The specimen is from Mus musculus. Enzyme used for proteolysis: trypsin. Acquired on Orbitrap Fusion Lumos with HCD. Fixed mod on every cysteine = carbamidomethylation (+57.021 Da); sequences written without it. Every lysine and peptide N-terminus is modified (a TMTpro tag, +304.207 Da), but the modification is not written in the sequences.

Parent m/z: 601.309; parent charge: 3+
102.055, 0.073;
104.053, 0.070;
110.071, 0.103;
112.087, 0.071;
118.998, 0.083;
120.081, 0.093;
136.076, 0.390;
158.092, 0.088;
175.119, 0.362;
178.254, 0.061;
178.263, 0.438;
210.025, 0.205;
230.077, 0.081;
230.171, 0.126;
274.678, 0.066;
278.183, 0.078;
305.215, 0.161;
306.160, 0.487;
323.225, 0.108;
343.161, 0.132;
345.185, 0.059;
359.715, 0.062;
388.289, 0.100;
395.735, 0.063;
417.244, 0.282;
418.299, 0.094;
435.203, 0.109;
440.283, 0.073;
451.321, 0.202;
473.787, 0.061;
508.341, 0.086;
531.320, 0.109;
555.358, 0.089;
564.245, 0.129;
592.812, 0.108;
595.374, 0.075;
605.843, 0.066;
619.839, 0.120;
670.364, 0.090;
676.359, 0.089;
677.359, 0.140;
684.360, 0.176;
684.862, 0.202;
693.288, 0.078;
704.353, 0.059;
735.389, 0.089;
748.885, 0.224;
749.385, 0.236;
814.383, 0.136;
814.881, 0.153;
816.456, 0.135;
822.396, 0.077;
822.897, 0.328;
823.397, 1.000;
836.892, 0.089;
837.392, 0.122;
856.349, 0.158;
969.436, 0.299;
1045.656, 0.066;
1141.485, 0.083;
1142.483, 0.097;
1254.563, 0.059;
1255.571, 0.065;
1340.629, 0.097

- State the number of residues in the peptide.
  The peptide is 12 residues long.

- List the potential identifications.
  SRLGDLYEEEMR, high

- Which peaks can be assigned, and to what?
  102.055 E immonium | 104.053 M immonium | 112.087 R-NH3 immonium | 136.076 Y immonium | 158.092 y1-NH3 | 175.119 y1 | 274.678 b2++ | 305.215 whole tag | 306.160 y2 | 417.244 b5++ | 435.203 y3 | 473.787 b6++ | 531.320 b2-NH3 | 564.245 y4 | 619.839 b8++ | 684.360 b9++ | 684.862 b9++ isotope | 693.288 y5 | 748.885 b10++ | 749.385 b10++ isotope | 816.456 b5-NH3 | 856.349 y6 | 969.436 y7 | 1141.485 y9 | 1142.483 y9 isotope | 1254.563 y10 | 1255.571 y10 isotope

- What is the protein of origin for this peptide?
  Vimentin (Vim, P20152), residues 144 to 155.

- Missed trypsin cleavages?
  1 in total, after R2.

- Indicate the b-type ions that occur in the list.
  b2, b5, b6, b8, b9 and b10.

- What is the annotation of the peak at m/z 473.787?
  That peak, m/z 473.787, is b6++: the first 6 residues (SRLGDL), charge 2+.